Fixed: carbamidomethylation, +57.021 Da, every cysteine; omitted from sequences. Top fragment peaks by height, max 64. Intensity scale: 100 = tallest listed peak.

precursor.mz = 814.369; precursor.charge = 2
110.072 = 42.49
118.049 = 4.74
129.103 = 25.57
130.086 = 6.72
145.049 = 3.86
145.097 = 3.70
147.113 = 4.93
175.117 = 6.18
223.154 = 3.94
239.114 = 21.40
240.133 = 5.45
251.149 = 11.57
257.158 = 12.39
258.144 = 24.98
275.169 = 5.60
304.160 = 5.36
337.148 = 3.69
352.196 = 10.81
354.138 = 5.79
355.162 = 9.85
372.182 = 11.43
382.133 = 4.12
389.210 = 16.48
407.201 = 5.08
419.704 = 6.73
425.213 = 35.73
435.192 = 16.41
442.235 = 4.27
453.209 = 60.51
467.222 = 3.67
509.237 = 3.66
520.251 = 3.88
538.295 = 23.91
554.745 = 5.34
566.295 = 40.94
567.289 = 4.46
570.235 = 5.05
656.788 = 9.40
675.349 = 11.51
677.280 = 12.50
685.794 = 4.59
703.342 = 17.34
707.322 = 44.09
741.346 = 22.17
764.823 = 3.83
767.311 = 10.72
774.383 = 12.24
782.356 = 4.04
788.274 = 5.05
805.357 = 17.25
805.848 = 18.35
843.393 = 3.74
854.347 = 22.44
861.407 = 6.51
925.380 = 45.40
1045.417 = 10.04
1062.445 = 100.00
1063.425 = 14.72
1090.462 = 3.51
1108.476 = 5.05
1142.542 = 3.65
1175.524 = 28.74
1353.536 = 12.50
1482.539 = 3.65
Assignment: VDTHIHASSCMNQK
Est. probability: 0.99
PTMs: only the fixed ones
Chemical formula: C65H106N22O23S2
Calculated monoisotopic mass: 1626.7243 Da
Bond coverage: 12 of 13
Organism: Homo sapiens
Assignments:
110.072 imm. H
129.103 y1-H2O
130.086 y1-NH3
147.113 y1
223.154 HI-CO internal
239.114 TH internal
251.149 HI internal
257.158 y2-H2O
258.144 y2-NH3
275.169 y2
352.196 THI internal
354.138 DTH internal
372.182 y3-NH3
389.210 y3
425.213 a4
435.192 b4-H2O
453.209 b4
467.222 DTHI internal
520.251 y4
538.295 a5
554.745 b10++
566.295 b5
656.788 y11++
675.349 a6
677.280 b12++
703.342 b6
707.322 y12++
764.823 y13++
767.311 y6
774.383 b7
805.357 precursor-H2O++
805.848 precursor-NH3++
843.393 b8-H2O
854.347 y7
861.407 b8
925.380 y8
1045.417 y9-NH3
1062.445 y9
1090.462 b10-H2O
1108.476 b10
1175.524 y10
1353.536 b12

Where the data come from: This one is from Homo sapiens. The sample: material: tumor tissue; clinical group: adamantinomatous craniopharyngioma. Protein cleavage by trypsin. The instrument was Q Exactive Plus, and the fragmentation method was HCD.